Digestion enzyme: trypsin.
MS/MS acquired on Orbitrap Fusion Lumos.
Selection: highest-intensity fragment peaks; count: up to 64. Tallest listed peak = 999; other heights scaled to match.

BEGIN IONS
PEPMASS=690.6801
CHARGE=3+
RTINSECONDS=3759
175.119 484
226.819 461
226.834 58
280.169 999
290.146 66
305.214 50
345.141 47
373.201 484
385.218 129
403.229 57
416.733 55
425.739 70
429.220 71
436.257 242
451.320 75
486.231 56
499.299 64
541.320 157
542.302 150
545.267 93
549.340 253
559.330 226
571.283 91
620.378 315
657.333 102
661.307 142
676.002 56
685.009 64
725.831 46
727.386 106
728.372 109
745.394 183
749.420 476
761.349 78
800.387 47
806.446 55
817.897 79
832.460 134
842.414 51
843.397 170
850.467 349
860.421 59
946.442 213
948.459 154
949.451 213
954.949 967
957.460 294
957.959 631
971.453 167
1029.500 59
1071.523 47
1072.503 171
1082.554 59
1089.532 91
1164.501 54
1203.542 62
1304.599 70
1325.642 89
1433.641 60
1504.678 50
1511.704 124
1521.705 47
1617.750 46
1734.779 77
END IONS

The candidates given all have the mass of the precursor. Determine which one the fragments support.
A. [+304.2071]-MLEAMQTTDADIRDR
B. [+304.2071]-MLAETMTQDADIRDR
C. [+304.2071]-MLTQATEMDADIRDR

Option B.

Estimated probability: 99%
Interpreted peaks: {"y1+": 175.119, "y4++": 280.169, "y2+": 290.146, "intact tag": 305.214, "internal TQD": 345.141, "y6++": 373.201, "internal DIR": 385.218, "y3-NH3+": 429.220, "b1+": 436.257, "y8-NH3++": 486.231, "y4-H2O+": 541.320, "y4-NH3+": 542.302, "y9++": 545.267, "b2+": 549.340, "y4+": 559.330, "b3+": 620.378, "y5-NH3+": 657.333, "y11++": 661.307, "parent-NH3+++": 685.009, "y12++": 725.831, "y6-H2O+": 727.386, "y6-NH3+": 728.372, "y6+": 745.394, "b4+": 749.420, "y13++": 761.349, "y14++": 817.897, "b5-H2O+": 832.460, "y7-H2O+": 842.414, "y7-NH3+": 843.397, "b5+": 850.467, "y7+": 860.421, "b14++": 948.459, "y8-NH3+": 971.453, "y9-H2O+": 1071.523, "y9-NH3+": 1072.503, "b7+": 1082.554, "y9+": 1089.532, "y10-NH3+": 1203.542, "y11-NH3+": 1304.599, "b9+": 1325.642, "y12-NH3+": 1433.641, "y13-NH3+": 1504.678, "b11+": 1511.704, "y13+": 1521.705, "y14-NH3+": 1617.750}